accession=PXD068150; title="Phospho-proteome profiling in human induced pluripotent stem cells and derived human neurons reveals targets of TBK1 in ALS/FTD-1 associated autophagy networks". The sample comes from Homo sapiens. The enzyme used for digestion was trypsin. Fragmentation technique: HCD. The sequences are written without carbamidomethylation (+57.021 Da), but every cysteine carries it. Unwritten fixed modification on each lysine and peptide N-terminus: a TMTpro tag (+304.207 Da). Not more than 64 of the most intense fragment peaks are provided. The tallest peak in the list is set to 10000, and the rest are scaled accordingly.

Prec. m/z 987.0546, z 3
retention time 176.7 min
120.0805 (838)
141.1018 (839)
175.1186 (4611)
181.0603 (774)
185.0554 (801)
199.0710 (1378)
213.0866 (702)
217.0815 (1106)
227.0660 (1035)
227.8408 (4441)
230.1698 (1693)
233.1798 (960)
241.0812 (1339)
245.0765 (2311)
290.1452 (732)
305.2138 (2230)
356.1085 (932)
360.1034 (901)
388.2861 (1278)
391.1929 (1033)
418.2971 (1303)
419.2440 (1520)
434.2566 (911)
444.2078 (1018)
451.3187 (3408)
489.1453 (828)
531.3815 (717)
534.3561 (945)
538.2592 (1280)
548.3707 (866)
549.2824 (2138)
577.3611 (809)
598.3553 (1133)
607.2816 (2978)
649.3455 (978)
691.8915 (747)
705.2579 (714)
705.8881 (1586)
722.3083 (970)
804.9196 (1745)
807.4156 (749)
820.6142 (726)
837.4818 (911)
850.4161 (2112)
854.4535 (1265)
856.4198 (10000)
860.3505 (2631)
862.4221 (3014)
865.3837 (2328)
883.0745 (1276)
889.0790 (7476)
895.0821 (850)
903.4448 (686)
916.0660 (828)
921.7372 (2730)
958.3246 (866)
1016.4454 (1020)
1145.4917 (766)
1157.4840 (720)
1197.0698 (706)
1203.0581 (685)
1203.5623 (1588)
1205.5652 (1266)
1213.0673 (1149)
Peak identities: Imm-F = 120.0805, y1 = 175.1186, y2 = 290.1452, tag ion = 305.2138, y3 = 391.1929, b1 = 434.2566, y4 = 538.2592, b2 = 549.2824, y5-H3PO4 = 607.2816, b6++ = 649.3455, y5 = 705.2579, b7++ = 705.8881, y6-H3PO4 = 722.3083, b9-H3PO4++ = 804.9196, b10-H3PO4++ = 854.4535, b5 = 865.3837, b10++ = 903.4448
Top hit: EDSNDKIS(+79.97)EVS(+79.97)S(+79.97)DS(+79.97)FTDR (prob. 95%)
Mods: phosphorylation on S8, phosphorylation on S11, phosphorylation on S12 and phosphorylation on S14
Elemental formula: C97[13C]14H181N25[15N]4O56P4
Theoretical neutral mass: 2958.1509 Da
Error: -3.0 ppm
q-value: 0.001
Protein's organism: Homo sapiens
Observed mass: 2958.142 Da